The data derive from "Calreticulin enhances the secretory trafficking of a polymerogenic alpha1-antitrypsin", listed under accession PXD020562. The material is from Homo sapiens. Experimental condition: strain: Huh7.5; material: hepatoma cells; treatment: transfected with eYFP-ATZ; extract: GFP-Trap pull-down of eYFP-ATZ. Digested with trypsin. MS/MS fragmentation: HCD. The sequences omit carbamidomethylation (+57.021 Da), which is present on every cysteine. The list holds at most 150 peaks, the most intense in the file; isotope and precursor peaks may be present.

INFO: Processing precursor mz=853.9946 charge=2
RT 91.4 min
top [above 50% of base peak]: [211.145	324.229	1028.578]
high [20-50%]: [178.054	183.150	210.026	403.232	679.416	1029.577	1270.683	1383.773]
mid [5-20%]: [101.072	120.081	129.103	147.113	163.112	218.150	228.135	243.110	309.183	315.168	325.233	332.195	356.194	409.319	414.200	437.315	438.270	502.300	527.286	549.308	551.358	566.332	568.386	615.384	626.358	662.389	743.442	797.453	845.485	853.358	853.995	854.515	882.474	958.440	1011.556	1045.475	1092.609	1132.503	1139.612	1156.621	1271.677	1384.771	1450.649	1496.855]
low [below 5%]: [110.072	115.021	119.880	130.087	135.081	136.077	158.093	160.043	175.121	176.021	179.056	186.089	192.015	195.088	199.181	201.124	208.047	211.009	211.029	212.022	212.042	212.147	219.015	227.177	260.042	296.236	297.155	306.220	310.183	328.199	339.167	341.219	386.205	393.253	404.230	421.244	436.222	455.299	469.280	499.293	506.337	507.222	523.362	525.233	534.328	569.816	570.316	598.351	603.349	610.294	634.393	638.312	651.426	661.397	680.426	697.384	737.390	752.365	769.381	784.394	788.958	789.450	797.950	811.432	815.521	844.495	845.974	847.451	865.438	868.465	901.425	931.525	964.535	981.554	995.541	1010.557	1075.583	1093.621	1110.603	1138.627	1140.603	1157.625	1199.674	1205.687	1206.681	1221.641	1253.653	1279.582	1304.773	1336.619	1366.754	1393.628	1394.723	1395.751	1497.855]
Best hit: LPILNQPSTQIVANAK [99%]
Modifications: none
Organism: Homo sapiens
Neutral mass: 1705.975 Da
Assigned peaks: 1028.58 (y10), 211.15 (b2), 324.23 (b3), 1270.68 (y12), 183.15 (a2), 1029.58 (y10 iso1), 679.42 (b6), 1383.77 (y13), 403.23 (y4), 502.30 (y5), 437.32 (b4), 551.36 (b5), 1139.61 (y11-NH3), 332.20 (y3), 1092.61 (b10), 566.33 (internal PILNQ), 409.32 (a4), 854.00 (precursor^2), 797.45 (y15^2), 1156.62 (y11), 438.27 (internal PILN), 129.10 (y1-H2O), 218.15 (y2), 147.11 (y1), 414.20 (internal QPST), 1271.68 (y12 iso1), 527.29 (internal PSTQI), 615.38 (y6), 243.11 (internal NQ), 356.19 (internal LNQ), 1011.56 (y10-NH3), 1384.77 (y13 iso1), 101.07 (imm. Q), 662.39 (b6-NH3), 315.17 (y3-NH3), 1496.86 (y14), 228.14 (internal LN), 743.44 (y7), 325.23 (b3 iso1), 845.49 (precursor-NH3^2), 1205.69 (b11), 931.53 (y9), 1138.63 (y11-H2O), 1253.65 (y12-NH3), 386.21 (y4-NH3), 306.22 (b3-H2O), 844.50 (y8), 296.24 (a3), 341.22 (internal ILN), 569.82 (y11-H2O^2), 1366.75 (y13-NH3), 797.95 (y15^2 iso1), 1010.56 (y10-H2O), 1304.77 (b12), 1497.86 (y14 iso1), 186.09 (internal AN), 523.36 (a5), 1157.63 (y11 iso1), 1075.58 (b10-NH3), 199.18 (internal IL-CO), 1206.68 (b11 iso1), 212.15 (b2 iso1), 534.33 (b5-NH3), 469.28 (internal ILNQ), 227.18 (internal IL), 598.35 (y6-NH3), 964.54 (b9), 651.43 (a6), 130.09 (y1-NH3), 661.40 (b6-H2O), 1093.62 (b10 iso1), 201.12 (y2-NH3), 158.09 (internal AN-CO), 680.43 (b6 iso1), 570.32 (y11-H2O^2 iso1)
Probable second peptide in the scan: GSLGGGFSSGGFSGGSFSR [z=2] - 175.12 (y1), 610.29 (y6), 901.43 (y9), 958.44 (y10), 1045.48 (y11), 1132.50 (y12), 1279.58 (y13), 1450.65 (y16)